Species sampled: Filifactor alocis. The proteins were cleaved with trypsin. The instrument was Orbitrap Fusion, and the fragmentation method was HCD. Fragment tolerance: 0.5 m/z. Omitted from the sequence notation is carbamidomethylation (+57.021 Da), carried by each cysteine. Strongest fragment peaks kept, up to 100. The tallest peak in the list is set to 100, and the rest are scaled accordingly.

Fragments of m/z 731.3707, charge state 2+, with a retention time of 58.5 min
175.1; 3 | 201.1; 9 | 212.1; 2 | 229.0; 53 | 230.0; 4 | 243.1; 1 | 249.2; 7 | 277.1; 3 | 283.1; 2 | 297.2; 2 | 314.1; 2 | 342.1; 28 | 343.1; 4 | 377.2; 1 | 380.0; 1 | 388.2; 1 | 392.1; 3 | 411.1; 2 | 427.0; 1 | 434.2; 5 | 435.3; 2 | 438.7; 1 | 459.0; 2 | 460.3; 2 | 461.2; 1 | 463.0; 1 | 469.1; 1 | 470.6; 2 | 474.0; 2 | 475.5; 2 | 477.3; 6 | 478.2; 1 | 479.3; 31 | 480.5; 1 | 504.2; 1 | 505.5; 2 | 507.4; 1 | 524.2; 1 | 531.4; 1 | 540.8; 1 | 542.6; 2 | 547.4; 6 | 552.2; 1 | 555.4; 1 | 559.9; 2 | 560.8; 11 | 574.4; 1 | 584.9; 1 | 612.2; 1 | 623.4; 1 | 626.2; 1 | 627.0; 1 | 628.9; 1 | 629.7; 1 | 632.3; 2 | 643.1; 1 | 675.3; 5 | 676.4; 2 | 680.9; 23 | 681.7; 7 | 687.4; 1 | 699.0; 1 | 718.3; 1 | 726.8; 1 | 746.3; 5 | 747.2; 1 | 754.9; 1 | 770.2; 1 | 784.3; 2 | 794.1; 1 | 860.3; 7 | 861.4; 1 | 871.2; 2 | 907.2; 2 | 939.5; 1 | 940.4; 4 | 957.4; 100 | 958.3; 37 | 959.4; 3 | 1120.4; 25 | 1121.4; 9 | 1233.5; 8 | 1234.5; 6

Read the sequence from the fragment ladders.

At charge 2+, a precursor m/z of 731.3707 gives a neutral mass of 1460.727 Da.

y series, reading in from the C-terminus, initial value water plus a proton (19.018):
y1 175.1: +156.1 = R
y? 434.2: +259.1 = a gap that may be C(+57.02) + V, or K/Q + M (this step gives no order)
y? 547.4: +113.2 = L/I
y? 675.3: +127.9 = K/Q
y? 746.3: +71.0 = A
y? 860.3: +114.0 = N
y? 957.4: +97.1 = P
y? 1120.4: +163.0 = Y
y? 1233.5: +113.1 = L/I
From the last y ion to the whole peptide (MH+): 228.2 = a gap that may be D + L/I, or E + V, or M + P, or N + N (this step gives no order)

Reading the b ions from the N-terminus, with a proton (1.007) as the start:
b2 229.0: +228.0 = a gap that may be D + L/I, or E + V, or M + P, or N + N (this step gives no order)
b3 342.1: +113.1 = L/I

Reading, N- to C-terminus: (228.0 Da)LYPNA(K/Q)L(259.1 Da)R (unresolved stretches are given as masses). Mass does not tell L from I, so L stands for either.

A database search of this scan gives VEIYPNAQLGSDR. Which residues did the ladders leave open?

VE weighs 228.111, for the gap of 228.0.
GSD weighs 259.080, for the gap of 259.1.
Peptide mass: 1460.726 Da (calculated).

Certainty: 0.99
Marked peaks: y1 at 175.1; y4 at 434.2; y5 at 547.4; y6 at 675.3; y7 at 746.3; y8 at 860.3; y9 at 957.4; y9++ at 479.3; y10 at 1120.4; y10++ at 560.8; y11 at 1233.5; b2 at 229.0; b3 at 342.1; y9-NH3 at 940.4; a2 at 201.1; a4 at 477.3; y4 iso1 at 435.3; y6 iso1 at 676.4; y7 iso1 at 747.2; y8 iso1 at 861.4; y9 iso1 at 958.3; y10 iso1 at 1121.4; y11 iso1 at 1234.5